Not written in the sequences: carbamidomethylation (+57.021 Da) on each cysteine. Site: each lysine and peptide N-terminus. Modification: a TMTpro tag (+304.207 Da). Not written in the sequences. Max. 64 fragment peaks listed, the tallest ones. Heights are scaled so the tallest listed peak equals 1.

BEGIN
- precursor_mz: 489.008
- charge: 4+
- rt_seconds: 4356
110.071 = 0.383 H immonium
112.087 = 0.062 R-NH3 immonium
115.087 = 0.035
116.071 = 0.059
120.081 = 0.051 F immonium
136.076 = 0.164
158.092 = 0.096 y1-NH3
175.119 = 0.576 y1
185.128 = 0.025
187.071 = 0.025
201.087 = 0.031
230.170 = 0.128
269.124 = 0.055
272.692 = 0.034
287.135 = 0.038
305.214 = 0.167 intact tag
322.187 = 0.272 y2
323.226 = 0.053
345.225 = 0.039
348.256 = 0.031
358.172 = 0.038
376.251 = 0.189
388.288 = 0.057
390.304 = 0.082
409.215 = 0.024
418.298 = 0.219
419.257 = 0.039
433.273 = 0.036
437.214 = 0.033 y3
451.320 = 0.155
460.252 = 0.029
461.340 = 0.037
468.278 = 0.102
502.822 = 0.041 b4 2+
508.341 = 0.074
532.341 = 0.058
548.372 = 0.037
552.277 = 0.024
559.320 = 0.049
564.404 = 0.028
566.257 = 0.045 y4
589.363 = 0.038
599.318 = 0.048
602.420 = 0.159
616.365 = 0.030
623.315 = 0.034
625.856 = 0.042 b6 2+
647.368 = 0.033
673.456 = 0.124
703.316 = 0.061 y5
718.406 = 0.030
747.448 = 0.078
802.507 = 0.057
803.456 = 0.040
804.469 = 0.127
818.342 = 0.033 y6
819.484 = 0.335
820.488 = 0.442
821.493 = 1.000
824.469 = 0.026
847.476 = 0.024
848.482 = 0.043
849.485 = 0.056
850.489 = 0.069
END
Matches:
  KN(-nh3)GLMDHEDFR (likely, 70%)
  none of these (long shot, 30%)
Neutral mass: 1952.003 Da

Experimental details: The sample was sourced from Homo sapiens. Protein digestion was performed with trypsin. Acquired on Orbitrap Exploris 480 with HCD.